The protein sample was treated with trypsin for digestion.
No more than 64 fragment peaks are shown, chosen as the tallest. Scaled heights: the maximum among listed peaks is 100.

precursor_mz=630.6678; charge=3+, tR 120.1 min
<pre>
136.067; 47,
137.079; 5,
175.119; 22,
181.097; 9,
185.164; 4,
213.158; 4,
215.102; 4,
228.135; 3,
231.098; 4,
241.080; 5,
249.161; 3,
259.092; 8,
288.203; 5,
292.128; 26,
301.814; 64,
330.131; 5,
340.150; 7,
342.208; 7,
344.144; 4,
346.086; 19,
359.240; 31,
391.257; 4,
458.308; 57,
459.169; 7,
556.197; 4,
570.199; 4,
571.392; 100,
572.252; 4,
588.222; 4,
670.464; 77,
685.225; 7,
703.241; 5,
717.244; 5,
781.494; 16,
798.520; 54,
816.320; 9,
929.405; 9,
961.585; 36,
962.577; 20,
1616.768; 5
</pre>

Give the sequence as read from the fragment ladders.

In neutral form, the 3+ precursor at m/z 630.6678 has a mass of 1888.982 Da.

For the y series, read from the C-terminus and start from water plus a proton (19.018):
y1 175.119: +156.101 = R
y2 288.203: +113.084 = L/I
y3 359.240: +71.037 = A
y4 458.308: +99.068 = V
y5 571.392: +113.084 = L/I
y6 670.464: +99.072 = V
y7 798.520: +128.056 = Q
y8 961.585: +163.065 = Y
Intact peptide (MH+) less the final y ion: 928.40 = residues not identified by this step

b fragments, read from the N-terminus, starting with one proton (1.007):
b2 259.092: +258.085 = a gap consistent with E + E
b? 703.241: +444.149 = residues not identified by this step
b? 816.320: +113.079 = L/I
b? 929.405: +113.085 = L/I

These singly charged ions give only part of the sequence: [258.085][444.149]LLYQVLVALR. Any L could be I.

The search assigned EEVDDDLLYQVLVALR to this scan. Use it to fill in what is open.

The gap of 258.085 is EE, calculated 258.085.
The gap of 444.149 is VDDD, calculated 444.149.
Whole peptide: calculated 1888.978 Da, measured 1888.982.

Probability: 99%
Assignments: 571.392: y5 | 670.464: y6 | 458.308: y4 | 798.520: y7 | 961.585: y8 | 359.240: y3 | 292.128: internal YQ | 175.119: y1 | 346.086: internal DDD | 781.494: y7-NH3 | 929.405: b8 | 816.320: b7 | 259.092: b2 | 685.225: b6-H2O | 340.150: b3-H2O | 459.169: internal EVDD | 703.241: b6 | 330.131: internal VDD | 288.203: y2 | 241.080: b2-H2O | 185.164: internal VL-CO | 215.102: internal VD | 344.144: internal EVD | 570.199: b5-H2O | 231.098: a2 | 213.158: internal VL | 228.135: internal QV